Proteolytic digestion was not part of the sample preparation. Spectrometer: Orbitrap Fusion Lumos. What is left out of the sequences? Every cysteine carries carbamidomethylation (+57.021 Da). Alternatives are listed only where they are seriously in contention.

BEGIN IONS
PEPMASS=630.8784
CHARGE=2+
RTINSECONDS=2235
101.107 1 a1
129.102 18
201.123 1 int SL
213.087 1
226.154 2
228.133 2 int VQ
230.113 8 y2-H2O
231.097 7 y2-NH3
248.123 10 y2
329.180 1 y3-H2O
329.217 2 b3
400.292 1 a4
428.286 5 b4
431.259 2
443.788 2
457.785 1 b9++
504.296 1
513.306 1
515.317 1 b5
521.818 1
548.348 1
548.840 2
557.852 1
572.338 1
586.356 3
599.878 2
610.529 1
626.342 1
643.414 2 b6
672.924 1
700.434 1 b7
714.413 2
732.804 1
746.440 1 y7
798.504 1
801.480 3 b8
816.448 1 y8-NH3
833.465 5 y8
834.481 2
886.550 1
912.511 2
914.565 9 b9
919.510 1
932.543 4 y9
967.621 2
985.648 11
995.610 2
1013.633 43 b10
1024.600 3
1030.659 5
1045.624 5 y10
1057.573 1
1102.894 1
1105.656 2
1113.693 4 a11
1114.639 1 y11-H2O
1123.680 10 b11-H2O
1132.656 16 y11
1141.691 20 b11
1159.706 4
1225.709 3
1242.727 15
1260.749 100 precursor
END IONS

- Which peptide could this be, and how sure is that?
  KSLVSKGTLVQT (99%)

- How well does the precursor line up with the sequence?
  m/z calculated: 630.8797. Resulting error: -2.1 ppm.

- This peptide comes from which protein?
  Histone H1.4 (H1-4, P10412), residues 85 to 96 (shared; other genes: 4).